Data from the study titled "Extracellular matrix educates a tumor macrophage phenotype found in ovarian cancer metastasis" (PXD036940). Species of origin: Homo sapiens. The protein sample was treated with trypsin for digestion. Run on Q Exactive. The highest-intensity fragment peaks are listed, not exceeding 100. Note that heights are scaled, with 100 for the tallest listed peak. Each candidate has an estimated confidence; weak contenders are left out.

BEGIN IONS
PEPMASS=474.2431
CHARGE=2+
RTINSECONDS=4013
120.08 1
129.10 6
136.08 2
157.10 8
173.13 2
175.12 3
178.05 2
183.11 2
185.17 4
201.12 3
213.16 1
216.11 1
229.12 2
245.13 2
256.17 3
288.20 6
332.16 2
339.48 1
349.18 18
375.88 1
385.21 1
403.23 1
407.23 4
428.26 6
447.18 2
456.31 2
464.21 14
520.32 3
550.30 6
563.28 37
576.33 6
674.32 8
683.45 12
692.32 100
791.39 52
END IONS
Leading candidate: [Carbamyl]-LVEVDSSR 90%
PTMs: carbamylation on the N-terminus; Calculated mass: 946.4720 Da; Precursor error: -0.3 ppm; Matched intensity: 80%; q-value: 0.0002; Measured neutral mass: 946.472 Da
Annotated peaks: 175.12 -> y1, 349.18 -> y3, 464.21 -> y4, 563.28 -> y5, 692.32 -> y6, 791.39 -> y7, 157.10 -> b1, 256.17 -> b2, 385.21 -> b3, 245.13 -> y2-NH3, 332.16 -> y3-NH3, 447.18 -> y4-NH3, 674.32 -> y6-H2O, 129.10 -> a1, 201.12 -> internal VE-CO, 229.12 -> internal VE